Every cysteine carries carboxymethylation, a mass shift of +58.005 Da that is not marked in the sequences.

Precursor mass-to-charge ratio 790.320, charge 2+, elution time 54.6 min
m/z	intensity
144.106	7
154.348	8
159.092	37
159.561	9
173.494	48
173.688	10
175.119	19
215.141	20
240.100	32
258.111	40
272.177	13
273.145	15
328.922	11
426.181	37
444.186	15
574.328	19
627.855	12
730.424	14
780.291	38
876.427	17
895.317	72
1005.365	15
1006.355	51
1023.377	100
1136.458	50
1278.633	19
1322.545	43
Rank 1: EQWIQDAEECDR
Conf.: 99%
Mods: only the fixed ones
Chemical formula: C64H94N18O27S
Calculated monoisotopic mass: 1578.6257 Da
Explained intensity: 71%
Bonds covered: 6 of 11
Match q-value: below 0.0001
From protein: Pre-mRNA-processing factor 6 (Prpf6, Q91YR7)
Taxon: Mus musculus
Measured neutral mass: 1578.625 Da
Residues the ladder does not order: E1-Q2, A7-D11
Assigned peaks:
imm W 159.092
y1 175.119
b2-H2O 240.100
b2 258.111
b3-H2O 426.181
b3 444.186
y6 780.291
y7 895.317
y8-H2O 1005.365
y8-NH3 1006.355
y8 1023.377
y9 1136.458
y10 1322.545

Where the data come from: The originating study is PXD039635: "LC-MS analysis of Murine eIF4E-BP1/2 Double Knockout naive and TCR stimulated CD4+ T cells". The sample analysed here came from Mus musculus. The sample was digested using trypsin. Instrument | Orbitrap Fusion.